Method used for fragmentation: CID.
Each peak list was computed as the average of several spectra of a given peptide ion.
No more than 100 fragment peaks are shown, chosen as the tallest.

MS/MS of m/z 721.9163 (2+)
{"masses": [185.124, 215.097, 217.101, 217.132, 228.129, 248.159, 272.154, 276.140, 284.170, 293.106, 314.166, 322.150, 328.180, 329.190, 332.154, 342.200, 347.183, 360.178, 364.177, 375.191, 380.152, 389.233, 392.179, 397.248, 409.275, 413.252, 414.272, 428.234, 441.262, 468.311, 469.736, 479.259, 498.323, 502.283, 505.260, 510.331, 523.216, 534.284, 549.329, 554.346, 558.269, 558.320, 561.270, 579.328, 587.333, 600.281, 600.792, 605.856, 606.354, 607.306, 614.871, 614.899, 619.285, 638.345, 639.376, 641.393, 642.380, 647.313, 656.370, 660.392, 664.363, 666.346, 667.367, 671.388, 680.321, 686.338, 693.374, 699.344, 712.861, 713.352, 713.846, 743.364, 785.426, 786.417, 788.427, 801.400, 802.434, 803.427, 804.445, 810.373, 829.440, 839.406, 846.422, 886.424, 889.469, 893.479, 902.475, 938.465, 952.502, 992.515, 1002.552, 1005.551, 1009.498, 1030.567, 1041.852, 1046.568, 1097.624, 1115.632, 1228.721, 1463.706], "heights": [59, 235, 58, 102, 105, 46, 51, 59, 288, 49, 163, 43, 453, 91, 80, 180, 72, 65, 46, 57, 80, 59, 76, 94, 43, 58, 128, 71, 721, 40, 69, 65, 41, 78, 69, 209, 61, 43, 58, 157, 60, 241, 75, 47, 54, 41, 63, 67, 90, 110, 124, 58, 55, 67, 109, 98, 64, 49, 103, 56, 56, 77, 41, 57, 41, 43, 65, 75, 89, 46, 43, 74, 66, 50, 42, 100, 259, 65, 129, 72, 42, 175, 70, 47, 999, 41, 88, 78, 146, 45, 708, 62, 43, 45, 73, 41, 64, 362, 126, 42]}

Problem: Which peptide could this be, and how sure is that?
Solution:
  DVILLSYEIIHK, probability 99%

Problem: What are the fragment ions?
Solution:
- 284.170: y2+
- 397.248: y3+
- 510.331: y4+
- 639.376: y5+
- 802.434: y6+
- 889.469: y7+
- 1002.552: y8+
- 1115.632: y9+
- 558.320: y9++
- 1228.721: y10+
- 614.871: y10++
- 215.097: b2+
- 328.180: b3+
- 441.262: b4+
- 554.346: b5+
- 641.393: b6+
- 804.445: b7+
- 1046.568: b9+
- 785.426: y6-NH3+
- 1097.624: y9-H2O+
- 549.329: y9-H2O++
- 605.856: y10-H2O++
- 606.354: y10-NH3++
- 786.417: b7-H2O+
- 293.106: int. YE
- 364.177: int. LSY
- 803.427: y6+ iso1